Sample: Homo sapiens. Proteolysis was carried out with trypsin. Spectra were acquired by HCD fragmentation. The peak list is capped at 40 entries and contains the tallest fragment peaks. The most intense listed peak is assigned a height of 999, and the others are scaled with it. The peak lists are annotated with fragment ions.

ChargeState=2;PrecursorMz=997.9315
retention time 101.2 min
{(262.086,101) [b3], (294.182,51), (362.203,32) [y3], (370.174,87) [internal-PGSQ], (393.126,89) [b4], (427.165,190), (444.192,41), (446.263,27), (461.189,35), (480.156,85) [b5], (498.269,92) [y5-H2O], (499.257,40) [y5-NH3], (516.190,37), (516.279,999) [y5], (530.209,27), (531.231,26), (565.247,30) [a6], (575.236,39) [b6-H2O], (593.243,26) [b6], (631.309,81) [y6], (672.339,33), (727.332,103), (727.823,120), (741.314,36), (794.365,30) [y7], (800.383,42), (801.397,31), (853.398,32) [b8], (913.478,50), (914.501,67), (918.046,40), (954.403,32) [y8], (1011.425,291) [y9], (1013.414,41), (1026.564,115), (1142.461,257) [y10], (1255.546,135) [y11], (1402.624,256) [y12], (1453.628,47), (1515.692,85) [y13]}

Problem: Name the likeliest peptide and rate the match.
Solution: GGM(ox)MSIFLMGC(cam)YDPGSQK
Probability: 95%

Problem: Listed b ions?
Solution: b3, b4, b5, b6 and b8.

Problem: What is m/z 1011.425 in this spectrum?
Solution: m/z 1011.425 is assigned as y9, that is, the last 9 residues (GCYDPGSQK), charge 1+.

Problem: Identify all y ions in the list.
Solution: y3, y5, y6, y7, y8, y9, y10, y11, y12 and y13.

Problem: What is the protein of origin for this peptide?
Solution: DNA ligase 3 (LIG3, P49916), residues 705 to 722.